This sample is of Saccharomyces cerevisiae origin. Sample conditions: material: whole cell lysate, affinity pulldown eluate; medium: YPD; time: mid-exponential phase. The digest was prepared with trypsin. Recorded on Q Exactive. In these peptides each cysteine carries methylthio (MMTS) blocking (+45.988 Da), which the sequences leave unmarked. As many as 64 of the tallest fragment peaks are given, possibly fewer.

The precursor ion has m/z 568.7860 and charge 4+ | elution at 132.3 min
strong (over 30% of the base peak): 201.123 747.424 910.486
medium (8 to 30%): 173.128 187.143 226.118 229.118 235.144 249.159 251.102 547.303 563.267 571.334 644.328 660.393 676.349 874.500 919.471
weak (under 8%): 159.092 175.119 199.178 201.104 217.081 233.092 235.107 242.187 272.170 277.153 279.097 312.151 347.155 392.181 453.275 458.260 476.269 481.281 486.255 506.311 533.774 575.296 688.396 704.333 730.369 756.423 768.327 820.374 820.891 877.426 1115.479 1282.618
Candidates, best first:
#1 IYDLKEDITDFDKLSEAEK | secure
PTMs: none
Elemental formula: C101H158N22O37
Calculated mass: 2271.1158 Da
Mass error: -0.4 ppm
Matched intensity: 17%
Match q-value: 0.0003
Protein match: Altered inheritance of mitochondria protein 9, mitochondrial (AIM9, P40053)
Protein positions: 461-479
Organism: Saccharomyces cerevisiae
Fragment ions: 249.159 = a2; 563.267 = y5; 676.349 = y6; 919.471 = y8; 277.153 = b2; 533.774 = y9++; 392.181 = b3; 877.426 = b7; 1282.618 = y11